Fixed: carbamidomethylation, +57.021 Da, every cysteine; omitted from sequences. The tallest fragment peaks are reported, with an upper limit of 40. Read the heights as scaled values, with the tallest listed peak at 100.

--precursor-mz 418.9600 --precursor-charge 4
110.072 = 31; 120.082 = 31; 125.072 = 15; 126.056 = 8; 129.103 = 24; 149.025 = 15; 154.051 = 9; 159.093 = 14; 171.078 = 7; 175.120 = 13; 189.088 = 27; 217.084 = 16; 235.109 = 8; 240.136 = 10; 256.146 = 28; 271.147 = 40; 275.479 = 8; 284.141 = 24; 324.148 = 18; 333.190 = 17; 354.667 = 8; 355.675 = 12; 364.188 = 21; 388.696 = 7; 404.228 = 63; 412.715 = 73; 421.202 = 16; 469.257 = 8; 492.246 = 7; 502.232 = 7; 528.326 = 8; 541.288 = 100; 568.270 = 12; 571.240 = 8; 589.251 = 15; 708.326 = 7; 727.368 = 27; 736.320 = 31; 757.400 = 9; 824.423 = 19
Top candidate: SEEKDFLPWHAASR, 99%
Molecular formula: C75H109N21O23; Error: +6.2 ppm; Explained intensity: 81%; Backbone bonds with an ion: 9 of 13; Protein match: Thyrotropin-releasing hormone-degrading ectoenzyme (TRHDE, Q9UKU6); Protein's organism: Homo sapiens; Residues whose order the peaks leave open: S1-E2, E3-D5, A12-S13
Annotation:
mz,ion
175.120,y1
333.190,y3
404.228,y4
541.288,y5
271.147,y5(2+)
727.368,y6
364.188,y6(2+)
824.423,y7
412.715,y7(2+)
275.479,y7(3+)
469.257,y8(2+)
217.084,b2
589.251,b5
736.320,b6
355.675,y6-NH3(2+)
571.240,b5-H2O
189.088,a2
708.326,a6
256.146,int. PW-CO
284.141,int. PW
324.148,int. WH
421.202,int. PWH
110.072,immonium H
120.082,immonium F
159.093,immonium W

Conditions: Species sampled: Homo sapiens. Fragmented using HCD.